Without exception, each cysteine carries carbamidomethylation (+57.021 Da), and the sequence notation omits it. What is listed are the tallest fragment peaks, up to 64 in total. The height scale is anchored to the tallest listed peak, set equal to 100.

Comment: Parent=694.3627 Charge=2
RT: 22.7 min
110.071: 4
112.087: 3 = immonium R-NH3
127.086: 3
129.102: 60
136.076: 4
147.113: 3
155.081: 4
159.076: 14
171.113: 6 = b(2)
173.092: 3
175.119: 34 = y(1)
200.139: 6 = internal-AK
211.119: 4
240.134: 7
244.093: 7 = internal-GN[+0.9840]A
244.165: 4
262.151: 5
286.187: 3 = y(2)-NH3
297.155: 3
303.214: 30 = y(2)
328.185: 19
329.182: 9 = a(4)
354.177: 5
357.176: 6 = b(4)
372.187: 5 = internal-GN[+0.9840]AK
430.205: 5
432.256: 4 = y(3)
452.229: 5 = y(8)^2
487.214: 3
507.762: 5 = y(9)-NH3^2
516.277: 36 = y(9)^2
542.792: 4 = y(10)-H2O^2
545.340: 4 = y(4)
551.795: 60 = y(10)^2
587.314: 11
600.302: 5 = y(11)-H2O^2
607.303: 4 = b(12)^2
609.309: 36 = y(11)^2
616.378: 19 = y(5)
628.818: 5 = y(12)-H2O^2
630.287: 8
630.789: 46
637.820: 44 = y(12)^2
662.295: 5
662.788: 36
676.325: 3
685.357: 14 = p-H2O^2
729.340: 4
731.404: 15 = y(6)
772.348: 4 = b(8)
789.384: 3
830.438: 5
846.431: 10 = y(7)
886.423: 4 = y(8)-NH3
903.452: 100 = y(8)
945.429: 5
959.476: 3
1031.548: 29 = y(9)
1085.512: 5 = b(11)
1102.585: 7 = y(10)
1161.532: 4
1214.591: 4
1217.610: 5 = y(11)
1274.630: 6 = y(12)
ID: IGN[+0.9840]AKGDDALEKR 99%
Calculated mass: 1386.7103 Da
Cleavages seen: 12 of 12

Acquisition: The sample is from Homo sapiens. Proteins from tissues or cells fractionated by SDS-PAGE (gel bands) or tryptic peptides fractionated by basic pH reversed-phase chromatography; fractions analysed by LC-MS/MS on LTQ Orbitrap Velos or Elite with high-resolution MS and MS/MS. The sample: clinical group: histologically normal; time: adult; material: frontal cortex; extract: basic reversed-phase peptide fractionation; method: basic reversed-phase fractionation, LTQ Orbitrap Elite; fraction: 04. Peptides were generated by digestion with trypsin. Ions fragmented via HCD.